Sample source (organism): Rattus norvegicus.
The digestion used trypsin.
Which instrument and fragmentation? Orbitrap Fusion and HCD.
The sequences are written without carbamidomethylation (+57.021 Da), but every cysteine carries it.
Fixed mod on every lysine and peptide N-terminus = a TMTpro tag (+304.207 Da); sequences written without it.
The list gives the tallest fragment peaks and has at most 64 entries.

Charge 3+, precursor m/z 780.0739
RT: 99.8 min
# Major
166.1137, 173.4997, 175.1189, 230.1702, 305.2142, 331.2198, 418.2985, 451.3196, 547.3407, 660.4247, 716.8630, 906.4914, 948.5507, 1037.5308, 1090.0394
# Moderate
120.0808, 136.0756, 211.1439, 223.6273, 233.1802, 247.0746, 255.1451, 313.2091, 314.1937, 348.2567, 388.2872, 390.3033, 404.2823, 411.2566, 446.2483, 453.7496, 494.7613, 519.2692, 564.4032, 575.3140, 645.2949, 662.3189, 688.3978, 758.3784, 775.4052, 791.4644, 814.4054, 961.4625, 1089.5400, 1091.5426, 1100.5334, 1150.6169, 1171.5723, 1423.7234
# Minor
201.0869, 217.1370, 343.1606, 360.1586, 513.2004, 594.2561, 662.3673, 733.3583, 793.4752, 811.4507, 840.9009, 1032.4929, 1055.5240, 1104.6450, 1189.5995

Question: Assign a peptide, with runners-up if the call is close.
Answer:
- LELMDMIAENVLSEDRR (prob. 99%)

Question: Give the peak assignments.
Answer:
906.4914: b5
175.1189: y1
166.1137: y2++
331.2198: y2
660.4247: b3
716.8630: y12++
1037.5308: b6
547.3407: b2
418.2985: b1
305.2142: cleaved tag
1171.5723: y10-NH3
645.2949: y5-NH3
758.3784: y6-NH3
247.0746: int MD
494.7613: y8++
446.2483: y3
390.3033: a1
791.4644: b4
313.2091: y2-H2O
314.1937: y2-NH3
662.3189: y5
1100.5334: y9-NH3
223.6273: y3++
775.4052: y6
1150.6169: b7
360.1586: int LMD
201.0869: int AE
343.1606: int ENV

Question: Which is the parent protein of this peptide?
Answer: Vacuolar protein sorting-associated protein 33A (Vps33a, Q63615), residues 87 to 103.

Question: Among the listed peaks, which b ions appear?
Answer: b1, b2, b3, b4, b5, b6 and b7.

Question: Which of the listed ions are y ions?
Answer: y1, y2, y3, y5, y6, y8 and y12.